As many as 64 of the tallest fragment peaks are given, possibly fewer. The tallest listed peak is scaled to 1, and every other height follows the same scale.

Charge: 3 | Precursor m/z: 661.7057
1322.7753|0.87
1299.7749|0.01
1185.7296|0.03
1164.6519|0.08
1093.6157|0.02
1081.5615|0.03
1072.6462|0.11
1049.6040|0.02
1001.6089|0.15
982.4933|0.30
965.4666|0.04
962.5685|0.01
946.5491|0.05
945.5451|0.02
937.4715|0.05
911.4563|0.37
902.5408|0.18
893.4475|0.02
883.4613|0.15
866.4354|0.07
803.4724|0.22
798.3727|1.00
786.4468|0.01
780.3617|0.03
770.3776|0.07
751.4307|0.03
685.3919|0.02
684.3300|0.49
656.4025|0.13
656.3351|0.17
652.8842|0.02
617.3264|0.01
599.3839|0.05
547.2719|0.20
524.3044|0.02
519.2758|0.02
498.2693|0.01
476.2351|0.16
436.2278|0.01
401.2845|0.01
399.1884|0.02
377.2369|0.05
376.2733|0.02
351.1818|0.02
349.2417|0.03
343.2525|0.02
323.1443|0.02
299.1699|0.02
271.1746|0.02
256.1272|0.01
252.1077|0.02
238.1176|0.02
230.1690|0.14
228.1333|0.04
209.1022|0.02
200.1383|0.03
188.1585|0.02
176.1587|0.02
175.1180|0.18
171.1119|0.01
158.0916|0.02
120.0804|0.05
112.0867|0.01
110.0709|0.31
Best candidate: [TMT6plex]-MDAHNLAVVFGPTLLR
Assignment confidence: almost certain, 99%
PTMs: a TMT 6/10/11-plex tag on the N-terminus | Formula: C87[13C]4H148N23[15N]O23S | Monoisotopic mass: 1982.0974 Da | Bond coverage: 12 of 15 | Protein: Uncharacterized protein (NEMVEDRAFT_v1g88221, A7RNI7) | Taxon: Nematostella vectensis | Observed mass: 1982.095 Da | Residues whose order the peaks leave open: M1-D2, P12-T13
Peak assignments:
imm. H 110.0709
imm. R-NH3 112.0867
imm. F 120.0804
y1-NH3 158.0916
int. AV 171.1119
y1 175.1180
int. NL-CO 200.1383
int. AH 209.1022
int. NL 228.1333
whole tag 230.1690
int. GPT-H2O 238.1176
int. HN 252.1077
int. GPT 256.1272
y2-NH3 271.1746
int. NLA 299.1699
int. AHN 323.1443
y3 401.2845
int. AHNL 436.2278
b2 476.2351
a3 519.2758
b3 547.2719
y5 599.3839
a4 656.3351
y6 656.4025
b4 684.3300
a5 770.3776
b5-H2O 780.3617
y7-NH3 786.4468
b5 798.3727
y7 803.4724
a6 883.4613
b6-H2O 893.4475
y8 902.5408
b6 911.4563
b7-NH3 965.4666
b7 982.4933
y9 1001.6089
y10 1072.6462
b8 1081.5615
y11 1185.7296
y12 1299.7749

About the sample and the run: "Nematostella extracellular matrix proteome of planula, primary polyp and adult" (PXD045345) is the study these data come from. Source organism: Nematostella vectensis. Digestion was done with trypsin. Run on Q Exactive.